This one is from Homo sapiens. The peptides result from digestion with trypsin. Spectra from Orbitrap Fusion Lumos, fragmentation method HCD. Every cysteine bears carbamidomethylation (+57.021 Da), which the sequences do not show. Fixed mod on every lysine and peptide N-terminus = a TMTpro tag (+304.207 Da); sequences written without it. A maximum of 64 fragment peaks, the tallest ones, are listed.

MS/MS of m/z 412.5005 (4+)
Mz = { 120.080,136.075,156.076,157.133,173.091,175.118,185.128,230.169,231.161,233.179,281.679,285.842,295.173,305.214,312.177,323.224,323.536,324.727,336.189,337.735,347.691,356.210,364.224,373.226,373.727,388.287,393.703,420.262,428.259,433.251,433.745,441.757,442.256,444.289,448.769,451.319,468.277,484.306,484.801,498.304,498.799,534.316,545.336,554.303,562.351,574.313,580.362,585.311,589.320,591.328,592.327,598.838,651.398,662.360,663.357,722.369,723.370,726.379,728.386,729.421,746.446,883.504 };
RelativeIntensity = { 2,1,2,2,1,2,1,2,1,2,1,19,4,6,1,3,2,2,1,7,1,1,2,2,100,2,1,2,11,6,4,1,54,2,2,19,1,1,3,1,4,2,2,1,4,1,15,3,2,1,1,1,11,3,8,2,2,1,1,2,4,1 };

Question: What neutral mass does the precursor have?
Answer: 1645.973 Da, found by subtracting 1.00728 from the m/z and multiplying the difference by 4.

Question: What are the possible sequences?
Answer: RLGDHLAEK (firm, 99%)

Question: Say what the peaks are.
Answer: 373.727 = b4++; 442.256 = b5++; 451.319 = y1; 580.362 = y2; 651.398 = y3; 433.251 = b5-H2O++; 305.214 = tag ion; 295.173 = b5+++; 746.446 = b4; 498.799 = b6++; 562.351 = y2-H2O; 433.745 = b5-NH3++; 729.421 = b4-NH3; 534.316 = b7++; 157.133 = int. LA-CO; 281.679 = y2-H2O++; 231.161 = b1++; 883.504 = b5; 598.838 = b8++; 185.128 = int. LA

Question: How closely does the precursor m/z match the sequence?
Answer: From the calculated m/z, 412.5013, an error of -1.9 ppm follows.

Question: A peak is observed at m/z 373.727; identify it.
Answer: The signal at m/z 373.727 corresponds to b4++, namely the first 4 residues (RLGD), charge 2+.

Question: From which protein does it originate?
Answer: Protein virilizer homolog (VIRMA, Q69YN4), residues 568 to 576.